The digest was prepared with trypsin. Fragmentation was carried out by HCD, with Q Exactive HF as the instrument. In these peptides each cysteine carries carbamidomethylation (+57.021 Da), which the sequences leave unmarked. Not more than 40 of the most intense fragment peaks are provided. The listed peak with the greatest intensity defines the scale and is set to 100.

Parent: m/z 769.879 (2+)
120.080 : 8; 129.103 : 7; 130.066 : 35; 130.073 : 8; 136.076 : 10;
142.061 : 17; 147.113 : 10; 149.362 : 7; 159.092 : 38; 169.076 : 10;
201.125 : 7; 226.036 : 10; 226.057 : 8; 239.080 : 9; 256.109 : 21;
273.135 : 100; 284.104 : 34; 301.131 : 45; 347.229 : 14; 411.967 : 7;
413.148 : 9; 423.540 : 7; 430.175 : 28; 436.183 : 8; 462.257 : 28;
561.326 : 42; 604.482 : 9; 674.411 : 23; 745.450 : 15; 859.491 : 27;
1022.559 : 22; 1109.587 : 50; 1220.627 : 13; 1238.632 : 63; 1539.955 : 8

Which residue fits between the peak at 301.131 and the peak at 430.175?
The distance between the peaks is 129.044, which fits the residue mass of glutamate (E), 129.043.

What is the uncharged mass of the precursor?
1537.743 Da, which is the difference m/z − 1.00728 multiplied by 2.

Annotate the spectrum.
- 273.135: a2
- 1238.632: y11
- 1109.587: y10
- 301.131: b2
- 561.326: y5
- 159.092: imm(W)
- 284.104: b2-NH3
- 462.257: y4
- 430.175: b3
- 859.491: y8
- 674.411: y6
- 1022.559: y9
- 745.450: y7
- 347.229: y3
- 1220.627: y11-H2O
- 136.076: imm(Y)
- 147.113: y1
- 413.148: b3-NH3
- 436.183: internal SYNA
- 201.125: internal SL
- 129.103: y1-H2O

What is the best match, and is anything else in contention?
NWESYNAIVDSLK (confidence 0.99)

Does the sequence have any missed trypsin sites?
No site was missed.

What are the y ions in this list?
y1, y3, y4, y5, y6, y7, y8, y9, y10 and y11.